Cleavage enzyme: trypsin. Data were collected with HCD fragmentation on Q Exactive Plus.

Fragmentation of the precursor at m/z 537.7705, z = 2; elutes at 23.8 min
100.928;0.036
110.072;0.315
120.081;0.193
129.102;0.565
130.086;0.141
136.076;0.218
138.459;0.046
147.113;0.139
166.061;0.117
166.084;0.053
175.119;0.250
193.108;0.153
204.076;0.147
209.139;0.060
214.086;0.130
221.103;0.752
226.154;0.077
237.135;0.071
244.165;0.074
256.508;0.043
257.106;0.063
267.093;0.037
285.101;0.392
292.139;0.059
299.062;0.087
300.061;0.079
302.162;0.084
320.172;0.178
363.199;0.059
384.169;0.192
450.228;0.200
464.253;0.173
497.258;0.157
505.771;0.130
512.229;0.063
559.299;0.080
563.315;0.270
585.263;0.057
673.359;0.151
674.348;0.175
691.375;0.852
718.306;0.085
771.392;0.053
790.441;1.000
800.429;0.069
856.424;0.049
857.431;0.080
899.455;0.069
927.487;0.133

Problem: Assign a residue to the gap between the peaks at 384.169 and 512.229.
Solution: Difference 128.060, in line with glutamine (Q) (residue mass 128.059).

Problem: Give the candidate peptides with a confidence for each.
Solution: {"M[Oxidation]HVQLSTSR": "secure"}

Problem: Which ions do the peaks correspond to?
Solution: {"110.072": "immonium H", "175.119": "y1+", "209.139": "int HV-CO", "221.103": "b2-CH4SO+", "237.135": "int HV", "257.106": "a2+", "267.093": "b2-H2O+", "285.101": "b2+", "320.172": "b3-CH4SO+", "363.199": "y3+", "384.169": "b3+", "450.228": "y4+", "464.253": "y8++", "505.771": "precursor-CH4SO++", "512.229": "b4+", "563.315": "y5+", "673.359": "y6-H2O+", "674.348": "y6-NH3+", "691.375": "y6+", "790.441": "y7+"}

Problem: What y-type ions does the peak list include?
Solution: y1, y3, y4, y5, y6, y7 and y8.